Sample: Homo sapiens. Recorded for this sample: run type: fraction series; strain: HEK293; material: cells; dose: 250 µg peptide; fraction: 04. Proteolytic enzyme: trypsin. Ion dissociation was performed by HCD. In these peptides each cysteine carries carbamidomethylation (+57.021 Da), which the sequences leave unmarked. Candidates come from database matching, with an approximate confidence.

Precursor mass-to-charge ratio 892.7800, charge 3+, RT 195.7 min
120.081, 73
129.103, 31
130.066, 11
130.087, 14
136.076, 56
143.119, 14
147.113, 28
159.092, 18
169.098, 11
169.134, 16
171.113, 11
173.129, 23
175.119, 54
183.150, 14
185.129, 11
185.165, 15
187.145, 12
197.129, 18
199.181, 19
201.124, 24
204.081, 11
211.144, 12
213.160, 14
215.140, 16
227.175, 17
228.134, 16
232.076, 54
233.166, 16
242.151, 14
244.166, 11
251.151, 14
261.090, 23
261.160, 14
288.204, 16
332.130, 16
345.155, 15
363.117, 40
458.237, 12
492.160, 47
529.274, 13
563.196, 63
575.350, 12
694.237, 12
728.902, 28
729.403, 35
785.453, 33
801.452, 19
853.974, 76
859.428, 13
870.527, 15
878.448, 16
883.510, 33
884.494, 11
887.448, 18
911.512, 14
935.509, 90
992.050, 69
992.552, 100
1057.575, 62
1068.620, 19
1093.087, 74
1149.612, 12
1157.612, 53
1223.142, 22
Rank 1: [Carbamyl]-GMMEAMLYHIMTRPGIPESSLLR [0.90]
Calculated monoisotopic mass: 2675.3056 Da
Precursor mass error: +4.7 ppm
Protein's organism: Homo sapiens
Measured neutral mass: 2675.318 Da
Residues the ladder does not order: G1-M2, M11-I16, P17-E18, S19-L21
Fragment ions: immonium Y = 136.076, internal-GI-CO = 143.119, internal-GI = 171.113, internal-SL-CO = 173.129, y1 = 175.119, internal-IP-CO = 183.150, internal-LL-CO = 199.181, internal-SL = 201.124, a2 = 204.081, internal-IP = 211.144, internal-LL = 227.175, b2 = 232.076, internal-HI = 251.151, internal-ME = 261.090, y2 = 288.204, internal-MEA = 332.130, b3 = 363.117, b4 = 492.160, b5 = 563.196, y5 = 575.350, b6 = 694.237, y13 2+ = 728.902, y13 2+ iso1 = 729.403, y14 2+ = 785.453, y7 = 801.452, y15 2+ = 853.974, y16 2+ = 935.509, y17 2+ = 992.050, y17 2+ iso1 = 992.552, y18 2+ = 1057.575, y19 2+ = 1093.087, y20 2+ = 1157.612